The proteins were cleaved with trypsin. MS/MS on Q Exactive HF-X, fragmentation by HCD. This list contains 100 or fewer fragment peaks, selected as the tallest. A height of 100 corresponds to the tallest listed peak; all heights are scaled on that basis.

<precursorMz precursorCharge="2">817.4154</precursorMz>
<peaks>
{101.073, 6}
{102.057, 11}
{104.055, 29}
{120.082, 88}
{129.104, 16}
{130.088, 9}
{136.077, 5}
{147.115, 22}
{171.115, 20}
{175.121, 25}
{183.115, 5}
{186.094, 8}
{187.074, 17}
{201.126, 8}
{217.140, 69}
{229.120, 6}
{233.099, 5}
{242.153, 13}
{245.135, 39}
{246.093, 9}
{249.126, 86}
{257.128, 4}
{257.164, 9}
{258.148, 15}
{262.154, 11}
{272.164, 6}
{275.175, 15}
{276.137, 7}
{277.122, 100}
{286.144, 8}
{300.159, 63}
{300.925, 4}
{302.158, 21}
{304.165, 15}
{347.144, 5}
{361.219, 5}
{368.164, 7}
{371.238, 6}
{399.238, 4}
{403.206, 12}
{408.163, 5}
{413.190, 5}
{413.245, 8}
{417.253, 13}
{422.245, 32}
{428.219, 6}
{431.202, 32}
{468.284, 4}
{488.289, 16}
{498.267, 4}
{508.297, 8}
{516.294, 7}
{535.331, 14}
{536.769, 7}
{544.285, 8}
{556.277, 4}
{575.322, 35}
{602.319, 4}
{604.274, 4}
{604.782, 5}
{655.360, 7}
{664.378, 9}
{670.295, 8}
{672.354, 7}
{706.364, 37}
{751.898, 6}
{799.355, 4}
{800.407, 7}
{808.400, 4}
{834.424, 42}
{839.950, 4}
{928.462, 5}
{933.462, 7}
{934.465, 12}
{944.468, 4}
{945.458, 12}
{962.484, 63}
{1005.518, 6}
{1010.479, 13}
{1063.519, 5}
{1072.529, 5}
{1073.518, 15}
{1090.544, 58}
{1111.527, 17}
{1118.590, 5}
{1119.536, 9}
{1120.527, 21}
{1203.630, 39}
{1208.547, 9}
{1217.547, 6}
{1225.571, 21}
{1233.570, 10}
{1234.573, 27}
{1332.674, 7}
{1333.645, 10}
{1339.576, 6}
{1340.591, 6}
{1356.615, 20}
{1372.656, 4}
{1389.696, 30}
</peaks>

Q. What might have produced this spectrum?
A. MLGELQQQMSALER - 99%

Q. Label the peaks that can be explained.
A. 175.121 = y1, 304.165 = y2, 417.253 = y3, 488.289 = y4, 575.322 = y5, 706.364 = y6, 834.424 = y7, 962.484 = y8, 1090.544 = y9, 1203.630 = y10, 602.319 = y10^2, 1332.674 = y11, 1389.696 = y12, 751.898 = y13^2, 245.135 = b2, 302.158 = b3, 431.202 = b4, 544.285 = b5, 672.354 = b6, 800.407 = b7, 928.462 = b8, 399.238 = y3-18, 944.468 = y8-18, 945.458 = y8-17, 1072.529 = y9-18, 1073.518 = y9-17, 536.769 = y9-18^2, 413.190 = b4-18, 217.140 = a2, 403.206 = a4, 516.294 = a5, 187.074 = internal-GE, 242.153 = internal-LQ, 257.128 = internal-QQ, 272.164 = internal-SAL, 347.144 = internal-QMS, 413.245 = internal-LGEL, 428.219 = internal-GELQ, 101.073 = immonium Q, 102.057 = immonium E, 104.055 = immonium M
Probable co-eluting peptide: IGEVNGEDYFFVSR, charge 2, m/z 816.40; its peaks: 171.115 = b2, 262.154 = y2, 300.159 = b3, 508.297 = y4, 655.360 = y5, 933.462 = y7, 1233.570 = y10